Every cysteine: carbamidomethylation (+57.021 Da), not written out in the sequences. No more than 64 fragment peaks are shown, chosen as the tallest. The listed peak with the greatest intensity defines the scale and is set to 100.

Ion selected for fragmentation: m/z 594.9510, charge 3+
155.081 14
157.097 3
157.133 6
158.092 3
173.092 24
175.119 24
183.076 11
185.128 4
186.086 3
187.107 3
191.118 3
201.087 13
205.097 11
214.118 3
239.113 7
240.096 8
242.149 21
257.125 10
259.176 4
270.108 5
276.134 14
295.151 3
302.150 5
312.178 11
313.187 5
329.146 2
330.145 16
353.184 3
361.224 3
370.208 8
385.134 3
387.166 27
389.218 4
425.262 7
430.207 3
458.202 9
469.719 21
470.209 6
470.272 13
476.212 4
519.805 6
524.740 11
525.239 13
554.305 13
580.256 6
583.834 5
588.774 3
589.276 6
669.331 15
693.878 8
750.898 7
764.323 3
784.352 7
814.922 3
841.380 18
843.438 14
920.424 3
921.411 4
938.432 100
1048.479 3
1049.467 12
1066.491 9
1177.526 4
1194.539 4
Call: EAFGALQQPGDDEIHR
Posterior probability: 0.99
Calculated monoisotopic mass: 1781.8333 Da; Bond coverage: 12 of 15; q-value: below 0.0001; Protein match: Anhydro-N-acetylmuramic acid kinase (anmK, Q1LRC5); Protein's organism: Cupriavidus metallidurans; Observed mass: 1781.831 Da; Order not shown by the fragments: E1-A2, F3-A5
Peaks accounted for:
155.081 14 internal PG
157.097 3 ?
157.133 6 internal AL-CO
158.092 3 y1-NH3
173.092 24 a2
175.119 24 y1
183.076 11 b2-H2O
185.128 4 internal AL
186.086 3 ?
187.107 3 ?
191.118 3 ?
201.087 13 b2
205.097 11 internal FG
214.118 3 ?
239.113 7 ?
240.096 8 ?
242.149 21 internal LQ
257.125 10 internal QQ
259.176 4 ?
270.108 5 internal PGD
276.134 14 internal AFG
295.151 3 y2-NH3
302.150 5 ?
312.178 11 y2
313.187 5 internal ALQ
329.146 2 ?
330.145 16 b3-H2O
353.184 3 ?
361.224 3 ?
370.208 8 internal LQQ
385.134 3 internal PGDD
387.166 27 b4-H2O
389.218 4 internal FGAL
425.262 7 y3
430.207 3 ?
458.202 9 b5-H2O
469.719 21 y8²⁺
470.209 6 ?
470.272 13 ?
476.212 4 b5
519.805 6 ?
524.740 11 y9-H2O²⁺
525.239 13 y9-NH3²⁺
554.305 13 y4
580.256 6 ?
583.834 5 ?
588.774 3 y10-H2O²⁺
589.276 6 precursor-NH3³⁺
669.331 15 y5
693.878 8 ?
750.898 7 ?
764.323 3 ?
784.352 7 y6
814.922 3 ?
841.380 18 y7
843.438 14 ?
920.424 3 y8-H2O
921.411 4 y8-NH3
938.432 100 y8
1048.479 3 y9-H2O
1049.467 12 y9-NH3
1066.491 9 y9
1177.526 4 y10-NH3
1194.539 4 y10

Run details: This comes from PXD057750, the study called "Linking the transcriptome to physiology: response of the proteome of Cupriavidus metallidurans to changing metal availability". The sample comes from Cupriavidus metallidurans CH34. Conditions of this sample: medium: Tris-buffered mineral salt medium with sodium gluconate. The enzyme used for digestion was trypsin. Which instrument and fragmentation? Orbitrap Exploris 480 and HCD.